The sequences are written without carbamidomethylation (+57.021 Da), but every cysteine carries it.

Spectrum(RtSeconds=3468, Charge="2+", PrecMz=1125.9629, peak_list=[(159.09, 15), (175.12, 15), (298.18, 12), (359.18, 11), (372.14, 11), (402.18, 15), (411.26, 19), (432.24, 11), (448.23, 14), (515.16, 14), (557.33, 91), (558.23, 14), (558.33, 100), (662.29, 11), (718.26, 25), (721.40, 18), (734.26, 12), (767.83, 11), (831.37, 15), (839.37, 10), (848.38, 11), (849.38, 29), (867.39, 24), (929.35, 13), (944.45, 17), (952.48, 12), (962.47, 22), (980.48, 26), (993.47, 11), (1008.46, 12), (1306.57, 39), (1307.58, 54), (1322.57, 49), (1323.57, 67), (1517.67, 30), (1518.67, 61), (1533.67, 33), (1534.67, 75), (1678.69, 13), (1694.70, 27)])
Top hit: AGDWQCPNPGCGNQNFAW(ox)R
Match confidence: outside chance
Identified fragments: 1323.57 is y11 isotope | 1322.57 is y11 | 1533.67 is y13 | 718.26 is b6 | 175.12 is y1 | 159.09 is imm W | 558.23 is b5 | 448.23 is y3 | 1008.46 is y8 | 359.18 is y2-H2O

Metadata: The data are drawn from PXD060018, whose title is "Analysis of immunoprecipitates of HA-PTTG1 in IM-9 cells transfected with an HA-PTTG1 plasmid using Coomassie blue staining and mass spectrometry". Species sampled: Homo sapiens. Conditions of this sample: strain: IM-9; material: cells; genotype: overexpression of HA-PTTG1; treatment: anti-HA immunoprecipitation (bait HA-PTTG1); extract: anti-HA agarose immunoprecipitate, SDS-PAGE gel bands. Enzymatic digestion was performed using trypsin. Fragment spectra were generated by HCD and measured on LTQ Orbitrap.